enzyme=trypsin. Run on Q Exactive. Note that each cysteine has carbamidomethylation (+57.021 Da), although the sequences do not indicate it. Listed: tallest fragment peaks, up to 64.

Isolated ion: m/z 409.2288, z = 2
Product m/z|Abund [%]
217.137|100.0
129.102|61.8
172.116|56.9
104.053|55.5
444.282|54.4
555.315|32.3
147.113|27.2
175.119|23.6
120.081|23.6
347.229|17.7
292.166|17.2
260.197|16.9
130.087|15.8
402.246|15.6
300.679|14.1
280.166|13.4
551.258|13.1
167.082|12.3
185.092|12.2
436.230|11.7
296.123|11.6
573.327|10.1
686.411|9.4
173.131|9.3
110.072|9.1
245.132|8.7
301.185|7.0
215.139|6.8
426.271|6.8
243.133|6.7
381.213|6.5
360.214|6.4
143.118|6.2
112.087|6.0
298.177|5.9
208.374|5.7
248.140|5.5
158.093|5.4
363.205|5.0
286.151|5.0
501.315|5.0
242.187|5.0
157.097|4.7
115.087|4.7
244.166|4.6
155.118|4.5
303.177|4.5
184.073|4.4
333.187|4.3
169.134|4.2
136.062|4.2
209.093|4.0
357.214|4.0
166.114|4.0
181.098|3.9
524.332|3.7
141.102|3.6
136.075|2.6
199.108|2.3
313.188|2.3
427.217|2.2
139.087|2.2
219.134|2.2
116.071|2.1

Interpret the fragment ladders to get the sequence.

The precursor, m/z 409.2288 with charge state 2+, has neutral mass 816.443 Da.

y series, C-terminal end first, starting from the mass of water plus a proton (19.018):
y1 147.113: +128.095 = K
y2 260.197: +113.084 = L/I
y3 347.229: +87.032 = S
y4 444.282: +97.053 = P
y5 573.327: +129.045 = E
y6 686.411: +113.084 = L/I
Delta mass, final y ion to intact peptide (MH+): 131.04 = M

Result: MIEPSLK, 816.442 Da (calculated). The ladders do not distinguish L from I.

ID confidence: very high, 99%
Fragment ions: 147.113 [y1+] | 260.197 [y2+] | 347.229 [y3+] | 444.282 [y4+] | 573.327 [y5+] | 686.411 [y6+] | 245.132 [b2+] | 129.102 [y1-H2O+] | 130.087 [y1-NH3+] | 242.187 [y2-H2O+] | 426.271 [y4-H2O+] | 555.315 [y5-H2O+] | 217.137 [a2+] | 157.097 [int. PS-CO] | 167.082 [int. PS-H2O] | 185.092 [int. PS] | 215.139 [int. IE-CO] | 243.133 [int. IE] | 280.166 [int. PSL-H2O] | 298.177 [int. PSL] | 427.217 [int. IEPS] | 104.053 [imm M]